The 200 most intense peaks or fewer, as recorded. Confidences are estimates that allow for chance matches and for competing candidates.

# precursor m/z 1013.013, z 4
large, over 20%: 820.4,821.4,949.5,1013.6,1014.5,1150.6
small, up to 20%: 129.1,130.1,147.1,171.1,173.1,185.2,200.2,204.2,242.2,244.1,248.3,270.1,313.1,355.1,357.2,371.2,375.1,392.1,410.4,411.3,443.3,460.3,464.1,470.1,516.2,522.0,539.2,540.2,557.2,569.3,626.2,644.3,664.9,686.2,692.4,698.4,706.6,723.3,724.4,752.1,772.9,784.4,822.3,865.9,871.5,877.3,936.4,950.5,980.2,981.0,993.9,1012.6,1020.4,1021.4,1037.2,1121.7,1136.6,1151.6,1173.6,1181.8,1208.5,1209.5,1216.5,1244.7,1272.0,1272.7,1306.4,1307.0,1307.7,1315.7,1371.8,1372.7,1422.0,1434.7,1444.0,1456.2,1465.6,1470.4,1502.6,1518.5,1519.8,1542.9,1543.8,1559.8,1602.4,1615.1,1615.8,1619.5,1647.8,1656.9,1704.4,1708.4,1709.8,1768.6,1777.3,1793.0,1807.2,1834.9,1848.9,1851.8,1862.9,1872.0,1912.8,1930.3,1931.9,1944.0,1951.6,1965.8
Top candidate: AKPYNPIITSNETLKLSDSPEQDSLVSTAEPPSFSASK (prob. 99%)
Formula: C177H282N44O64; Bonds covered: 21 of 37; Protein match: U5 small nuclear ribonucleoprotein TSSC4 (XELAEV_18024349mg, A0A974HKU2); Position in protein: 100-137; Protein's organism: Xenopus laevis; Observed mass: 4048.023 Da
Peaks accounted for:
  147.1 y1
  392.1 y4
  539.2 y5
  270.1 y5++
  626.2 y6
  723.3 y7
  820.4 y8
  949.5 y9
  1020.4 y10
  1208.5 y12
  1307.7 y13
  200.2 b2
  460.3 b4
  784.4 b7
  664.9 b12++
  1542.9 b14
  993.9 b18++
  1037.2 b19++
  1150.6 b21++
  1272.0 b23++
  877.3 b24+++
  1371.8 b25++
  1272.7 b36+++
  129.1 y1-H2O
  375.1 y4-NH3
  443.3 b4-NH3
  557.2 b5-NH3
  1306.4 b24-H2O++
  821.4 y8 13C
  950.5 y9 13C
  1021.4 y10 13C
  1209.5 y12 13C

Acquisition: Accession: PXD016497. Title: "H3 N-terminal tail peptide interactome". Derived from Xenopus laevis. Conditions of this sample: material: egg extract; extract: biotinylated H3.3 N-terminal tail peptide pull-down, streptavidin beads. The digest was prepared with trypsin. Mass spectrometer Orbitrap Fusion, fragmentation HCD. Fragment m/z values are accurate only to about 0.5.